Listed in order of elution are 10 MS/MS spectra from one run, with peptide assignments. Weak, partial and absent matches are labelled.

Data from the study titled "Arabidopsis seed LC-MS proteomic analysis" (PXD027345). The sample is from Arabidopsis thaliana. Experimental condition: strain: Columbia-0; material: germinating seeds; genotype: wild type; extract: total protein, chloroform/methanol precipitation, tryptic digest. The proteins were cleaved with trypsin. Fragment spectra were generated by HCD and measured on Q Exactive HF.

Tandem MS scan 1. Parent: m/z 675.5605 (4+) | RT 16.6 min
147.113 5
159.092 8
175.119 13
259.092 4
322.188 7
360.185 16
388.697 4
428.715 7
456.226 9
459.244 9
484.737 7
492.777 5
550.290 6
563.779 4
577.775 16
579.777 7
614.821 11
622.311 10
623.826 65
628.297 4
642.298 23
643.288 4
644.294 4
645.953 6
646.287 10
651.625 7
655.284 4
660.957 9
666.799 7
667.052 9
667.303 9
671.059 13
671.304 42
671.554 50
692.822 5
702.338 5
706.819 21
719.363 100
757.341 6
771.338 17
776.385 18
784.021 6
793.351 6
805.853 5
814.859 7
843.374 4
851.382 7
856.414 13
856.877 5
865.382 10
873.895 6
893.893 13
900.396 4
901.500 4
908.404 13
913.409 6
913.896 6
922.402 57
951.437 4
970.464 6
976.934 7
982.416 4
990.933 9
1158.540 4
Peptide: [+57.0215]-RRPGGGSGEGWEEESTNHPYHFR, very low; else RRPGGGSGE[+57.0215]GWEEESTNHPYHFR, very low
What each peak is, taking the likeliest candidate:
- 719.363: y5
- 922.402: b17²⁺
- 671.554: prec-NH3⁴⁺+i
- 671.304: prec-NH3⁴⁺
- 642.298: b12²⁺
- 706.819: b13²⁺
- 771.338: b14²⁺
- 360.185: y5²⁺
- 577.775: b11²⁺
- 175.119: y1
- 671.059: prec-H2O⁴⁺
- 622.311: y4
- 865.382: b16²⁺
- 459.244: y3
- 456.226: b9²⁺
- 660.957: b18³⁺
- 990.933: b18²⁺
- 159.092: W immonium
- 322.188: y2
- 428.715: y6²⁺
- 579.777: y9²⁺
- 814.859: b15²⁺
- 484.737: b10²⁺
- 913.896: b17-NH3²⁺
- 970.464: y7
- 793.351: b21³⁺
- 805.853: b15-H2O²⁺
- 702.338: y5-NH3
- 1158.540: y9
- 644.294: y10²⁺
- 982.416: b18-NH3²⁺
- 951.437: b10-NH3
- 259.092: int(EE)

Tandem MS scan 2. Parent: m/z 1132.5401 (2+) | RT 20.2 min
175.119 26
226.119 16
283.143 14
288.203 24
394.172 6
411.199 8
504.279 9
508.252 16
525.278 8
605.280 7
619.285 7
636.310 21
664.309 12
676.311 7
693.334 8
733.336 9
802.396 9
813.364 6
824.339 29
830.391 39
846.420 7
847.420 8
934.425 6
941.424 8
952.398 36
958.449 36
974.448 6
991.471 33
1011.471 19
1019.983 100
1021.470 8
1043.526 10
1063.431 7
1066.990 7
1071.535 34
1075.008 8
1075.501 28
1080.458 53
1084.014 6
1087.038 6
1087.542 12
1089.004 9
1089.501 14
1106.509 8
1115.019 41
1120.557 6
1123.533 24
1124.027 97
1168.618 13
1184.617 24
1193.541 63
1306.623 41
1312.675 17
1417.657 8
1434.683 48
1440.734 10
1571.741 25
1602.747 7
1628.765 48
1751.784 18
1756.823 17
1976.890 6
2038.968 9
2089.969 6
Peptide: PQGPQQGHQILQQC[+57.0215]C[+57.0215]SELR, high
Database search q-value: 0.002
What each peak is:
- 1019.983: y17²⁺
- 1124.027: prec-NH3²⁺
- 1193.541: y9
- 1080.458: y8
- 1434.683: y11
- 1628.765: y13
- 1306.623: y10
- 830.391: b8
- 952.398: y7
- 958.449: b9
- 1071.535: b10
- 991.471: y16²⁺
- 824.339: y6
- 1075.501: y18-NH3²⁺
- 175.119: y1
- 1571.741: y12
- 1184.617: b11
- 288.203: y2
- 1123.533: prec-H2O²⁺
- 636.310: b6
- 1011.471: y17-NH3²⁺
- 1312.675: b12
- 1756.823: y14
- 226.119: b2
- 508.252: b5
- 283.143: b3
- 664.309: y5
- 1440.734: b13
- 802.396: a8
- 2038.968: y17
- 504.279: y4
- 693.334: b7
- 411.199: int(QGPQ)
- 1075.008: y18-H2O²⁺
- 1417.657: y11-NH3
- 941.424: b9-NH3
- 619.285: b6-NH3
- 676.311: b7-NH3
- 1063.431: y8-NH3
- 2089.969: b18
- 934.425: y15-NH3²⁺
- 1084.014: y18²⁺
- 813.364: b8-NH3

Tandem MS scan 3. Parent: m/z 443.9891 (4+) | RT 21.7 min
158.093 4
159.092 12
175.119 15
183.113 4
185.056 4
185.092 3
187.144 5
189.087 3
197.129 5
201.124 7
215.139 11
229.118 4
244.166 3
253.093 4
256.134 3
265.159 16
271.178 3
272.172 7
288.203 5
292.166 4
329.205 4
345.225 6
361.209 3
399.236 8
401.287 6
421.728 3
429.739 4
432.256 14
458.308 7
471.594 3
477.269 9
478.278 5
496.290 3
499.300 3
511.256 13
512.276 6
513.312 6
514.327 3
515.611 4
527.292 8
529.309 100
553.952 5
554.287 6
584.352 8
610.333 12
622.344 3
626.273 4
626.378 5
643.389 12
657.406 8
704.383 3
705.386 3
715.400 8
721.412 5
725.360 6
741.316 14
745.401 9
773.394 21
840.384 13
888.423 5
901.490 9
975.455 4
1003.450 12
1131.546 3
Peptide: IDDPARADVYKPSLGR, high
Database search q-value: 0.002
What each peak is:
- 529.309: y5
- 265.159: y5²⁺
- 175.119: y1
- 432.256: y4
- 610.333: int(PARADV)
- 477.269: y13³⁺
- 715.400: y13²⁺
- 657.406: y6
- 201.124: a2
- 345.225: y3
- 554.287: y15³⁺+i
- 553.952: y15³⁺
- 329.205: y6²⁺
- 158.093: y1-NH3
- 292.166: int(YK)
- 229.118: b2
- 515.611: y14³⁺
- 185.092: int(PS)
- 622.344: y11-H2O²⁺

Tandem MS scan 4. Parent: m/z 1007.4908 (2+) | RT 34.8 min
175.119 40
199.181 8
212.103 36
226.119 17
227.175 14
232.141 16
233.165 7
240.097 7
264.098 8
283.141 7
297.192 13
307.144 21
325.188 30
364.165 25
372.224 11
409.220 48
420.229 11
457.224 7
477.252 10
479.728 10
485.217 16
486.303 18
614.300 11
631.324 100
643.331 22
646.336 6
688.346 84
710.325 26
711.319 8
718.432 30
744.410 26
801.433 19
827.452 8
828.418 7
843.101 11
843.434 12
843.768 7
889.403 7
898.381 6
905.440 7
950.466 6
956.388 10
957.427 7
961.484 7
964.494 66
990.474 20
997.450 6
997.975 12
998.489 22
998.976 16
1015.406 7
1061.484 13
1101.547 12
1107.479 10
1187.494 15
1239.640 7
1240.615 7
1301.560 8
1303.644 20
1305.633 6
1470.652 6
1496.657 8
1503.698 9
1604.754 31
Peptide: LLIC[+57.0215]GGSAYPRDWDYAR via the M+1 peak, medium
What each peak is:
- 409.220: y3
- 175.119: y1
- 1604.754: b14
- 710.325: y5
- 1303.644: b12
- 227.175: b2
- 1061.484: y8-NH3
- 997.975: prec-H2O²⁺
- 199.181: a2
- 1496.657: y13-NH3

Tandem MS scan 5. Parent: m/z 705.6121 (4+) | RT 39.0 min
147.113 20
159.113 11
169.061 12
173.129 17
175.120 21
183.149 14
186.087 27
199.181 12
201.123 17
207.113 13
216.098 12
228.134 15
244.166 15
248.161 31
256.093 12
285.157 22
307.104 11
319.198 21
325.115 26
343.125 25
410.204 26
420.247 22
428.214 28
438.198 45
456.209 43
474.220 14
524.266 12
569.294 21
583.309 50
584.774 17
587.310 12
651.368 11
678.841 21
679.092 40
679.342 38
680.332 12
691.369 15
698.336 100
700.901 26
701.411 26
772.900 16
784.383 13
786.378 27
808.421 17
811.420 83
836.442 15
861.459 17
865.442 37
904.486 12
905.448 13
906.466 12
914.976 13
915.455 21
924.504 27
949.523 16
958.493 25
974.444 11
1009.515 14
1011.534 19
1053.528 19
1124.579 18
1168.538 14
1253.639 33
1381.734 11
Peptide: EGSSIINTTSVNAYKGNASLLDYTATK via the M+1 peak, high
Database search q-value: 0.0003
What each peak is:
- 698.336: y6
- 811.420: y7
- 583.309: y5
- 456.209: b5-H2O
- 865.442: y16²⁺
- 1253.639: y12
- 248.161: y2
- 186.087: int(NA)
- 924.504: y8
- 958.493: y18²⁺
- 343.125: b4-H2O
- 285.157: int(VNA)
- 420.247: y4
- 569.294: b6-H2O
- 319.198: y3
- 147.113: y1
- 1011.534: y9
- 808.421: y15²⁺
- 173.129: int(SI-CO)
- 201.123: int(SI)
- 772.900: y14²⁺
- 228.134: int(IN)
- 691.369: y13²⁺
- 474.220: b5
- 914.976: y17²⁺
- 784.383: b8-H2O
- 256.093: b3-H2O
- 216.098: int(NT)
- 680.332: y6-H2O
- 169.061: b2-H2O
- 906.466: y17-NH3²⁺
- 1381.734: y13

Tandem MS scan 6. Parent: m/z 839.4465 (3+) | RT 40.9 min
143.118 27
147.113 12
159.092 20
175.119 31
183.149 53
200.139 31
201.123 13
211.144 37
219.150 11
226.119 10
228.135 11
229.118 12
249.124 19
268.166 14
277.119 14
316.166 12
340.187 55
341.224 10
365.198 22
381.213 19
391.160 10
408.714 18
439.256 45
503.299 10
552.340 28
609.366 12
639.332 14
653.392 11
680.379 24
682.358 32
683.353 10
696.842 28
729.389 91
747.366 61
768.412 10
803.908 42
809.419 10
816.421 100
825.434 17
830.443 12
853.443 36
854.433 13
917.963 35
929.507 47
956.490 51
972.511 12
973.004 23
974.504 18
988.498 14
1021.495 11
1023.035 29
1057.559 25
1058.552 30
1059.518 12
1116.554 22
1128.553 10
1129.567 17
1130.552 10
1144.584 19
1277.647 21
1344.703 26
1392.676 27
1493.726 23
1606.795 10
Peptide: no reliable match

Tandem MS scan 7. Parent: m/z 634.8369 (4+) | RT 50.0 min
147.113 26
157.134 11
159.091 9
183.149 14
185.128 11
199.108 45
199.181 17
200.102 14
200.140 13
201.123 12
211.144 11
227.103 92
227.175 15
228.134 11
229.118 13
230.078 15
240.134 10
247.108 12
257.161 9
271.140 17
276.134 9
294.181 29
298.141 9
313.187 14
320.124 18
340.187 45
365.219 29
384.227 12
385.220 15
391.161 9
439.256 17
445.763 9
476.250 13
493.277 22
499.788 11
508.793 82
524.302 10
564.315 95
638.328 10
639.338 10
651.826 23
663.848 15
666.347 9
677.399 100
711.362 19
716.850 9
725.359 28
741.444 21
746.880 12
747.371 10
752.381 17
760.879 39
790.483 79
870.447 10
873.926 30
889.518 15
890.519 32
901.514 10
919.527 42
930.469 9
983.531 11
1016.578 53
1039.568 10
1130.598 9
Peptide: KQQKQNN[+0.9840]IFN[+0.9840]GFAPEILAQAFK, low; else KQQKQN[+0.9840]NIFN[+0.9840]GFAPEILAQAFK, low; else KQQKQ[+0.9840]NNIFN[+0.9840]GFAPEILAQAFK, very low
What each peak is, taking the likeliest candidate:
- 677.399: y6
- 564.315: y5
- 227.103: int(PE)
- 508.793: y9²⁺
- 790.483: y7
- 1016.578: y9
- 340.187: int(PEI)
- 199.108: int(PE-CO)
- 919.527: y8
- 760.879: b13²⁺
- 873.926: b15²⁺
- 365.219: y3
- 294.181: y2
- 725.359: b12²⁺
- 147.113: y1
- 651.826: b11²⁺
- 493.277: y4
- 320.124: int(FN[+0.9840]G)
- 199.181: int(IL-CO)
- 271.140: int(AQA)
- 230.078: int(NN[+0.9840])
- 227.175: int(IL)
- 385.220: b3
- 200.102: int(AQ)
- 313.187: int(LAQ)
- 229.118: int(N[+0.9840]I)
- 476.250: y4-NH3
- 384.227: int(LAQA)
- 201.123: int(N[+0.9840]I-CO)
- 983.531: b8
- 185.128: int(LA)
- 499.788: y9-H2O²⁺
- 157.134: int(LA-CO)
- 240.134: b2-NH3
- 870.447: b7
- 901.514: y8-H2O
- 1130.598: b9
- 716.850: b12-NH3²⁺
- 276.134: int(GFA)
- 298.141: int(APE)
- 930.469: b16²⁺
- 391.161: int(N[+0.9840]GFA)
- 257.161: b2

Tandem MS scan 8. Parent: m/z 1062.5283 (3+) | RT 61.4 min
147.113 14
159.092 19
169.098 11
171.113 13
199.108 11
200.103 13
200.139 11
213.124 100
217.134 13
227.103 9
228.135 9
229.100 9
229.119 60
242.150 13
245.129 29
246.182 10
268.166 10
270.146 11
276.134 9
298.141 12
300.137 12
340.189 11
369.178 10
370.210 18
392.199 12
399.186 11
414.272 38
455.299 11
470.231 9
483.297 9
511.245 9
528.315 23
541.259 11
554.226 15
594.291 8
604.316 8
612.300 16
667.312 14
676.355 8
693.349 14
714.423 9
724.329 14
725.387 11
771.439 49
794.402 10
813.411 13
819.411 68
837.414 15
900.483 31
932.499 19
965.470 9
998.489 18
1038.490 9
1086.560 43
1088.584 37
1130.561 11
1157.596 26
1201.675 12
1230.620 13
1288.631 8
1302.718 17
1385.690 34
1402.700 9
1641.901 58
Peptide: TPAEAAAISILAGLDLN[+0.9840]C[+57.0215]GSFLGQHTEEAVK via the M+1 peak, fairly high
What each peak is:
- 1385.690: y13-NH3
- 998.489: y9
- 612.300: b7
- 147.113: y1
- 693.349: y13-NH3²⁺
- 813.411: y7
- 1230.620: y23²⁺
- 242.150: a3
- 171.113: a2
- 298.141: int(PAE)
- 199.108: b2
- 399.186: b4
- 725.387: b8
- 541.259: b6
- 270.146: b3
- 1130.561: y21²⁺
- 794.402: b9-H2O
- 246.182: y2
- 369.178: int(PAEA)
- 470.231: b5
- 1402.700: y13
- 1038.490: y19²⁺
- 676.355: y6
- 594.291: b7-H2O

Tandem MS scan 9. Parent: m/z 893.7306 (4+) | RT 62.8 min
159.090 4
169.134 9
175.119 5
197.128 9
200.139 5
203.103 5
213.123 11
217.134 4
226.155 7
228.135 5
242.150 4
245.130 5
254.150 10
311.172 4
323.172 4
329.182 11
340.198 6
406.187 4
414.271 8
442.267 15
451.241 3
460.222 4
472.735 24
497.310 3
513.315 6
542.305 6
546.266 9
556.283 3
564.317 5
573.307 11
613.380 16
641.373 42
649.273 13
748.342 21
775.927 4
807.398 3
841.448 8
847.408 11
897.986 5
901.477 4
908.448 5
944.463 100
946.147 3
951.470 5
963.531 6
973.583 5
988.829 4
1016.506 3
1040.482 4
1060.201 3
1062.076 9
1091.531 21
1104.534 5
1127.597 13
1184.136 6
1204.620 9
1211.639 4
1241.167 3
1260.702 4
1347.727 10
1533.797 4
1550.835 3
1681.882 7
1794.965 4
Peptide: LTNIMPGGKPISVTDKEIVEMILFPVVNEAC[+57.0215]R via the M+1 peak, fairly high
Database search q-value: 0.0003
What each peak is:
- 944.463: y8
- 472.735: y8²⁺
- 1091.531: y9
- 748.342: y6
- 442.267: b4
- 649.273: y5
- 1127.597: b21²⁺
- 573.307: b5
- 847.408: y7
- 329.182: b3
- 197.128: b2-H2O
- 1204.620: y10
- 1062.076: b20²⁺
- 546.266: y9²⁺
- 414.271: a4
- 226.155: int(KP)
- 1184.136: b22²⁺
- 340.198: int(PGGK)
- 228.135: int(NI)
- 200.139: int(NI-CO)
- 245.130: int(IM)
- 175.119: y1
- 311.172: b3-H2O
- 406.187: y3
- 460.222: int(TNIM)
- 556.283: b5-NH3

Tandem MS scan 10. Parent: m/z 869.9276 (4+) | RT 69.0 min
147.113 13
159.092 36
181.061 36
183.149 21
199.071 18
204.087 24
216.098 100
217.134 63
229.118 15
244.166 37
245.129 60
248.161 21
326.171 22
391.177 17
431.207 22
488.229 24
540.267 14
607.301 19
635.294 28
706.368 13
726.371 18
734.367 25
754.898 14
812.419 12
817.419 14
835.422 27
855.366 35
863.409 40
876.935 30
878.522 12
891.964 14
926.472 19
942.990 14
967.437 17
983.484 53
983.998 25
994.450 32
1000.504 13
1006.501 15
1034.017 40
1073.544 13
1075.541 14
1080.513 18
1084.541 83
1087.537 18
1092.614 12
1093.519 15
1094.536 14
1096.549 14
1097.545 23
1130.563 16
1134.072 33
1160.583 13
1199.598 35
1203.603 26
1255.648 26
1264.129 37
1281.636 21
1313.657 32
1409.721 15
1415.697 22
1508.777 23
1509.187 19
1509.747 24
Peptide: SQPFWGFVEMVTTNVEDVKNALKGEEYETK via the M+1 peak, high
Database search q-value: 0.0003
What each peak is:
- 216.098: b2
- 1084.541: y19²⁺
- 217.134: int(PF-CO)
- 245.129: int(PF)
- 983.484: y8
- 1034.017: y18²⁺
- 1264.129: y22²⁺
- 159.092: W immonium
- 1199.598: y21²⁺
- 855.366: y7
- 1134.072: y20²⁺
- 1313.657: y23²⁺
- 876.935: y15²⁺
- 635.294: int(PFWGF)
- 734.367: int(PFWGFV)
- 488.229: int(PFWG)
- 1508.777: y13
- 1097.545: y9+i
- 1415.697: y25²⁺
- 431.207: int(PFW)
- 1281.636: y11
- 248.161: y2
- 926.472: y16²⁺
- 199.071: b2-NH3
- 1087.537: y28³⁺
- 391.177: int(FWG)
- 1409.721: y12
- 229.118: int(VE)
- 540.267: y4
- 1075.541: y19-H2O²⁺
- 1096.549: y9
- 754.898: y13²⁺
- 147.113: y1
- 812.419: y14²⁺